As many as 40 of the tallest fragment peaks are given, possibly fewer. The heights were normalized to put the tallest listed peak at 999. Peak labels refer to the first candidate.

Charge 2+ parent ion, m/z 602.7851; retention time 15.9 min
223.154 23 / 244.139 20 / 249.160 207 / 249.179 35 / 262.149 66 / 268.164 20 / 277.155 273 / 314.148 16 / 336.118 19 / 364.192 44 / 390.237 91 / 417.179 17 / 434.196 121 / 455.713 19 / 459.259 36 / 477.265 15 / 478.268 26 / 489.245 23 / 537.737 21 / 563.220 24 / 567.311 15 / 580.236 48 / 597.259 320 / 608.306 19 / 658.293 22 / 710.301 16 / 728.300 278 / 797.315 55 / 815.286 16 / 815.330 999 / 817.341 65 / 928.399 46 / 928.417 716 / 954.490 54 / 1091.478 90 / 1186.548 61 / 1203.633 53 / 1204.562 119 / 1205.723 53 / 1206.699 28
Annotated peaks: 262.149 = y2 +SR; 434.196 = y4 +GD; 597.259 = y5 +Y; 728.300 = y6 +M; 815.330 = y7 +S; 928.417 = y8 +I; 1091.478 = y9 +Y; 277.155 = b2 +IY; 390.237 = b3 +I; 477.265 = b4 +S; 608.306 = b5 +M; 244.139 = y2-H2O; 580.236 = y5-NH3; 797.315 = y7-H2O; 459.259 = b4-H2O; 249.160 = a2; 1204.562 = p; 336.118 = internal YGD
Top candidate: IYISMYGDSR (0.99)
Mods: none | Molecular formula: C53H81N13O17S | Monoisotopic mass: 1203.5594 Da | Precursor mass error: -3.1 ppm | Backbone bonds with an ion: 7 of 9 | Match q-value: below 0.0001 | Species: Akkermansia muciniphila | Order not fixed by the main ion series: G7-D8, S9-R10

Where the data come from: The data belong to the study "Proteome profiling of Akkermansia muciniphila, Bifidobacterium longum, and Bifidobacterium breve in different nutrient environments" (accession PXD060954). The sample material stems from Akkermansia muciniphila ATCC BAA-835. Conditions of this sample: strain: ATCC BAA-835; treatment: monoculture; medium: BHI base medium; material: cell pellet; time: 24 h. Proteolysis was carried out with trypsin. Data acquired on timsTOF Pro.